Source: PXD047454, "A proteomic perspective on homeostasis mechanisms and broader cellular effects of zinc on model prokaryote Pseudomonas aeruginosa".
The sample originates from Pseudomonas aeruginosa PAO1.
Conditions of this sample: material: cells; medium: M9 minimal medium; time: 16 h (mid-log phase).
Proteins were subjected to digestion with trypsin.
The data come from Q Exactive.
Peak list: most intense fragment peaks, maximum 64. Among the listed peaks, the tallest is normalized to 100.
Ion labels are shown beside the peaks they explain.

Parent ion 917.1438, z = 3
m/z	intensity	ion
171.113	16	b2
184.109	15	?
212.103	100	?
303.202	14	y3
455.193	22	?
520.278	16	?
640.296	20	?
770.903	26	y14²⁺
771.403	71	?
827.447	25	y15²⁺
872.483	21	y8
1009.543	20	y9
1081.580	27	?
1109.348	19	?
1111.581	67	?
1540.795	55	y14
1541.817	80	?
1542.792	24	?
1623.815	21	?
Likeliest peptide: AVFPNPNNELLPGMFVHAQLQEGVK (good)
Calculated mass: 2748.4058 Da; Precursor mass error: +1.4 ppm; Matched intensity: 27%; Bond coverage: 6 of 24; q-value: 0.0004; Source protein: Multidrug resistance protein MexA (mexA, P52477); Location: 263-287; Taxon: Pseudomonas aeruginosa; Precursor neutral mass: 2748.410 Da